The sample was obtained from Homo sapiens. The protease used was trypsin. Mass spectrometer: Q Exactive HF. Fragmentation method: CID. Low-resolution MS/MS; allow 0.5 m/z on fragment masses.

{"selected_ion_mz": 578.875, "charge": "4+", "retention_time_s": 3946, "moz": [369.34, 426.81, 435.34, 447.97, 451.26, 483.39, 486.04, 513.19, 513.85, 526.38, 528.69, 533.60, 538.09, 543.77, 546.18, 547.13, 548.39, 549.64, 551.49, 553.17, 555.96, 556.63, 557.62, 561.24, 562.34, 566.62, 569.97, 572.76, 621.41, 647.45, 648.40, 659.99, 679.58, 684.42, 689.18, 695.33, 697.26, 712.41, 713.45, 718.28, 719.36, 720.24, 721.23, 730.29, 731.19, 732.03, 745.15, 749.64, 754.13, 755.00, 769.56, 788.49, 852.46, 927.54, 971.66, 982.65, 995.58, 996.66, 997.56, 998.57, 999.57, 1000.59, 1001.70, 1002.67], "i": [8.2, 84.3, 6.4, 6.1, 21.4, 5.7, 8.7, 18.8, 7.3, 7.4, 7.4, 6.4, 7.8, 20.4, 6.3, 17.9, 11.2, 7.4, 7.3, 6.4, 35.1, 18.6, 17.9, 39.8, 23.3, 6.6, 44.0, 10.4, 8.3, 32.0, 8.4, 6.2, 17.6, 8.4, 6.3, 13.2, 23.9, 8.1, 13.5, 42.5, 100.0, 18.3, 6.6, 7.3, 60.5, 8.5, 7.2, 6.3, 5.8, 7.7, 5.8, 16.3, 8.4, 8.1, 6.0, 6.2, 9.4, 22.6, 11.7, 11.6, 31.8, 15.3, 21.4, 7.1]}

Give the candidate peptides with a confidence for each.
1. [TMTpro]-K[TMTpro]DGK[TMTpro]PVQPVK[TMTpro] | 95%

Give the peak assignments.
369.34 b1²⁺; 426.81 b2²⁺; 451.26 y1; 647.45 y3; 648.40 y3 M+1; 731.19 y8²⁺; 769.56 b6²⁺; 788.49 y9²⁺; 852.46 b2; 971.66 y6

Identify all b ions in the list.
b1, b2 and b6.